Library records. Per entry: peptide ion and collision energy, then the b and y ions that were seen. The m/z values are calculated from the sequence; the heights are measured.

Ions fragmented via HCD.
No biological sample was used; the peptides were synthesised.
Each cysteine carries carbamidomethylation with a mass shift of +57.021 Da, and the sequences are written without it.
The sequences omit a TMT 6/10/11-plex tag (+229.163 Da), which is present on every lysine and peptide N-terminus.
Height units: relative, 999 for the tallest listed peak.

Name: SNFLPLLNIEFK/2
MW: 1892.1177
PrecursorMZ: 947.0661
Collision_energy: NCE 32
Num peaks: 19
317.202 83 b1
376.276 208 y1
431.245 125 b2
523.344 291 y2
578.314 500 b3
652.387 208 y3
691.398 999 b4
765.471 83 y4
879.514 208 y5
901.534 166 b6
992.598 125 y6
1014.619 125 b7
1105.682 42 y7
1128.661 83 b8
1202.735 958 y8
1241.745 83 b9
1315.819 125 y9
1370.788 83 b10
1462.887 42 y10

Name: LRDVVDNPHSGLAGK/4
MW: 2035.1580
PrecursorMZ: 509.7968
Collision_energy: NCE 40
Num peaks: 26
250.181 20 b2 2+
307.695 130 b3 2+
343.254 30 b1
357.229 20 b4 2+
376.276 100 y1
406.763 40 b5 2+
425.905 20 b9 3+
433.297 260 y2
454.916 60 b10 3+
464.277 569 b6 2+
473.923 50 b11 3+
498.295 10 y8 2+
504.334 310 y3
513.277 40 y13 3+
521.298 999 b7 2+
535.297 60 b13 3+
569.825 100 b8 2+
614.382 10 b3
617.418 50 y4
638.354 20 b9 2+
674.440 110 y5
710.381 10 b11 2+
761.472 150 y6
898.531 10 y7
927.546 60 b6
1041.589 60 b7

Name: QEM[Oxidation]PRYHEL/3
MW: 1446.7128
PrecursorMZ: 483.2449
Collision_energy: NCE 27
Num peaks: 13
132.102 50 y1
261.145 40 y2
358.229 10 b1
398.203 10 y3
407.714 20 y6 2+
444.234 30 b5 2+
481.232 20 y7 2+
487.271 70 b2
525.766 50 b6 2+
594.295 999 b7 2+
634.307 10 b3
658.816 220 b8 2+
814.421 10 y6

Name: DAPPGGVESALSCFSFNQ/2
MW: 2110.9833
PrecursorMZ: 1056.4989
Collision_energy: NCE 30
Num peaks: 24
147.076 244 y1
261.119 779 y2
345.197 268 b1
408.188 219 y3
416.234 670 b2
495.220 207 y4
513.287 158 b3
642.288 122 y5
667.361 146 b5
724.383 146 b6
802.319 97 y6
823.451 426 b7
889.351 97 y7
952.494 426 b8
1002.435 49 y8
1039.526 341 b9
1110.563 707 b10
1223.647 999 b11
1310.679 390 b12
1470.710 207 b13
1617.778 183 b14
1696.764 73 y16
1704.810 110 b15
1851.878 73 b16

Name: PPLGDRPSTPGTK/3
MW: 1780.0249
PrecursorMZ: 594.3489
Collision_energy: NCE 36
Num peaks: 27
316.202 290 y4 2+
327.223 60 b1
366.726 50 y5 2+
376.276 240 y1
424.276 10 b2
433.258 569 b6 2+
458.769 40 y7 2+
477.323 70 y2
481.785 20 b7 2+
525.301 50 b8 2+
534.345 170 y3
536.819 629 y8 2+
575.825 170 b9 2+
622.843 90 y10 2+
631.398 999 y4
652.862 30 b11 2+
679.385 50 y11 2+
703.385 70 b12 2+
709.408 519 b5
727.912 729 y12 2+
732.445 110 y5
819.477 60 y6
865.509 40 b6
916.530 500 y7
1072.631 30 y8
1150.642 20 b9
1454.816 60 y12